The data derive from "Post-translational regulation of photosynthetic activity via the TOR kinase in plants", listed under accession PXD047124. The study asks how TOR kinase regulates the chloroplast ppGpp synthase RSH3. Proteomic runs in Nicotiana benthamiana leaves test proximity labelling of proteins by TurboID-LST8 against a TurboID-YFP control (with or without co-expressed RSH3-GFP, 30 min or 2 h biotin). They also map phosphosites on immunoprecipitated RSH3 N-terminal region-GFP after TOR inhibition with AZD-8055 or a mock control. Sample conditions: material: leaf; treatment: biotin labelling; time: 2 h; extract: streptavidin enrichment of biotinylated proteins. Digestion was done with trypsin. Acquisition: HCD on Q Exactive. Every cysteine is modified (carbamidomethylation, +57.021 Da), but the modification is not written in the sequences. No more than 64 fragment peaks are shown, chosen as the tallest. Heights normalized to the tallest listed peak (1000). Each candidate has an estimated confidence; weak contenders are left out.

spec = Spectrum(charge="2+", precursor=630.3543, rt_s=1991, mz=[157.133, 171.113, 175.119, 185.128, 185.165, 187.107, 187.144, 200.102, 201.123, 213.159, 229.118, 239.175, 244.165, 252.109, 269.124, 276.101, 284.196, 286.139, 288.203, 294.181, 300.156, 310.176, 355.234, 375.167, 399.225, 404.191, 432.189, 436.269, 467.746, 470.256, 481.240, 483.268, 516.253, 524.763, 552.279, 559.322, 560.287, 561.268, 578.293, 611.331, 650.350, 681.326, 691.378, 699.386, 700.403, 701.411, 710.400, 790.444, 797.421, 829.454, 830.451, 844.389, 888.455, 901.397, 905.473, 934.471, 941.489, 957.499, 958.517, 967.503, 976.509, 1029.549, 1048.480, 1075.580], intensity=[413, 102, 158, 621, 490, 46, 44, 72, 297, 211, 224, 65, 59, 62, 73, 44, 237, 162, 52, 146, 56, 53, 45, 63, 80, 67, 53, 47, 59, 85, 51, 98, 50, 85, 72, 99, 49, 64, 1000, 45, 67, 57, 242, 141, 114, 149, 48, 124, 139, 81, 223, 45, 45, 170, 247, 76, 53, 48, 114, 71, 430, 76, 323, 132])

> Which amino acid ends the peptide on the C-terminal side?
Lysine, K.

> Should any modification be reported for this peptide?
No.

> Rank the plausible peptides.
1. ALVADVLPGNYK: near certain

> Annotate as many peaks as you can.
a2	157.133
int. VA	171.113
b2	185.128
int. LV-CO	185.165
int. LV	213.159
int. PGN	269.124
b3	284.196
int. VAD	286.139
y2	310.176
b4	355.234
int. LVAD	399.225
int. PGNY	432.189
b5	470.256
y4	481.240
y5-NH3	561.268
y5	578.293
y6	691.378
y7	790.444
y8	905.473
y9	976.509
y10	1075.580